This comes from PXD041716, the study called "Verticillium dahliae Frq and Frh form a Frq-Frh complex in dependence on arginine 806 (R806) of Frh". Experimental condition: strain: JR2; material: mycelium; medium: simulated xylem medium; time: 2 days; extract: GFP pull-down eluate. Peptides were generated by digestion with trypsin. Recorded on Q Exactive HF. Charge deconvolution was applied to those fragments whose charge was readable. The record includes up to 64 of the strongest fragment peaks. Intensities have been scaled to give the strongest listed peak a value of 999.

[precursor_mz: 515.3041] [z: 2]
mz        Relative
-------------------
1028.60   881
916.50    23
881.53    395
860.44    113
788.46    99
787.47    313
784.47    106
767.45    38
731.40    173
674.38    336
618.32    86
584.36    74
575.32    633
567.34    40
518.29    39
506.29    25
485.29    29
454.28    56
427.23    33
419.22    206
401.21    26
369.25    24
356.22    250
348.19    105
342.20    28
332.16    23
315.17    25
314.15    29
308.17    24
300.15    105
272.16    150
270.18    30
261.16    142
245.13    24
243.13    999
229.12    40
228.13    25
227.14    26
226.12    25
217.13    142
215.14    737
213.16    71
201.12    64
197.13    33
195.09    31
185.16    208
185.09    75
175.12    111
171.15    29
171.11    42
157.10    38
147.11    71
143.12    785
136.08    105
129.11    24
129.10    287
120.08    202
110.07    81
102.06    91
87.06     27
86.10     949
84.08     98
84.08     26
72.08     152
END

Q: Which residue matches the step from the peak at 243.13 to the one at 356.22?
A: Observed 113.09, residue mass 113.08, matched to leucine or isoleucine (L/I).

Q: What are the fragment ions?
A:
y1 +K	147.11
y2 +N	261.16
y3 +S	348.19
y4 +A	419.22
y5 +V	518.29
y6 +G	575.32
y7 +V	674.38
y8 +L	787.47
b2 +LE	243.13
b3 +L	356.22
y1-18	129.10
y4-18	401.21
a2	215.14
p-18^2+	506.29
VA-28 internal	143.12
VG internal	157.10
VA internal	171.11
LV-28 internal	185.16
LV internal	213.16
GVA internal	228.13
LVG internal	270.18
GVAS internal	315.17
ELV internal	342.20
LVGV internal	369.25
imm V	72.08
imm K-17	84.08
imm L/I	86.10
imm N	87.06
imm E	102.06

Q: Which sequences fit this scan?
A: LELVGVASNK (90%)

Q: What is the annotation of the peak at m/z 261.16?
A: At m/z 261.16 the ion is y2, which denotes the last 2 residues (NK), charge 1+.